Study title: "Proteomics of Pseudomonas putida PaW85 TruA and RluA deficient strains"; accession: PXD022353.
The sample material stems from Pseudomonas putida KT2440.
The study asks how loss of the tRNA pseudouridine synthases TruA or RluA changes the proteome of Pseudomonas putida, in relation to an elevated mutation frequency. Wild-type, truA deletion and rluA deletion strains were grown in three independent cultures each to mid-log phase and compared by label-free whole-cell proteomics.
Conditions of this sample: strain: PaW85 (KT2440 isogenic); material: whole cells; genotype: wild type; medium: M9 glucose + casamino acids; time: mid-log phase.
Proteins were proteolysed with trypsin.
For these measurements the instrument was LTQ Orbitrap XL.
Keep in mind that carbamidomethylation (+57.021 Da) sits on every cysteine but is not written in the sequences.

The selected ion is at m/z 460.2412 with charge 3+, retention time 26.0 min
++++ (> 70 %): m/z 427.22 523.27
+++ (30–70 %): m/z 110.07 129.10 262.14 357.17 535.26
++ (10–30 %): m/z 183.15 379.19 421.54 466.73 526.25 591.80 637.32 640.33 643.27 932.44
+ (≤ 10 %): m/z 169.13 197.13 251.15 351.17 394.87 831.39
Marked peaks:
y4	523.27
y4^2	262.14
y5	637.32
y7	831.39
y8	932.44
y8^2	466.73
y9^2	535.26
y9^3	357.17
y10^2	591.80
y11^2	640.33
y11^3	427.22
b2	197.13
y9-H2O^2	526.25
a2	169.13
int. LH	251.15
immonium H	110.07
Proposed sequence: VPLHTGHNPHNR
Probability correct: 99%
Elemental formula: C59H91N23O16
Error: +0.3 ppm
Explained intensity: 81%
Cleavages seen: 7 of 11
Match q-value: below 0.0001
Protein: GTP cyclohydrolase-2 (ribA, Q88QH1)
Protein's organism: Pseudomonas putida
Precursor neutral mass: 1377.702 Da